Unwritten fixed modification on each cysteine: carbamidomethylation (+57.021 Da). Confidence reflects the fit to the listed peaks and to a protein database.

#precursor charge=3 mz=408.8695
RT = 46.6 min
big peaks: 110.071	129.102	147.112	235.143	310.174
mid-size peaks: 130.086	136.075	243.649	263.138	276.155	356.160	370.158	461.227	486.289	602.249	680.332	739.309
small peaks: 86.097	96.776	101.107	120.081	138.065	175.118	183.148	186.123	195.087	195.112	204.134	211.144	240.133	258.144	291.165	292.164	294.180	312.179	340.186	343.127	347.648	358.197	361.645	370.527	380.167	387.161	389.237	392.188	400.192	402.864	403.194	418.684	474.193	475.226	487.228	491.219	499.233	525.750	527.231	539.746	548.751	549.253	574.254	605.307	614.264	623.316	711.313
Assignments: 86.097 Imm-L/I; 101.107 Imm-K; 110.071 Imm-H; 129.102 y1-H2O; 130.086 y1-NH3; 147.112 y1; 183.148 internal PI-CO; 211.144 internal PI; 243.649 y4²⁺; 258.144 y2-H2O; 276.155 y2; 312.179 y5²⁺; 340.186 internal PIE; 361.645 b6-NH3²⁺; 370.158 b6²⁺; 370.527 y9³⁺; 387.161 b3; 389.237 y3; 402.864 parent-H2O³⁺; 403.194 parent-NH3³⁺; 418.684 b7²⁺; 474.193 b4; 475.226 b8²⁺; 486.289 y4; 539.746 b9²⁺; 574.254 a5; 602.249 b5; 711.313 a6; 739.309 b6
Putative peptide: DRDSQHPIEK
Assignment confidence: near certain
Chemical formula: C50H81N17O19 | Theoretical neutral mass: 1223.5895 Da | Mass error: -2.3 ppm | Explained intensity: 64% | Cleavages seen: 8 of 9 | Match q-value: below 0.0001 | Precursor neutral mass: 1223.587 Da

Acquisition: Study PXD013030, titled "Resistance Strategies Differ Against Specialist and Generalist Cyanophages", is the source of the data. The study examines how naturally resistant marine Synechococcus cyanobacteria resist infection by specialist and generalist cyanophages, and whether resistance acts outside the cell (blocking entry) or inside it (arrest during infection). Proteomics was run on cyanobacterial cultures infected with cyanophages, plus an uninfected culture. Experimental condition: organism: Synechococcus; treatment: cyanophage infection. Digest: trypsin. Fragmentation: HCD; instrument: Q Exactive.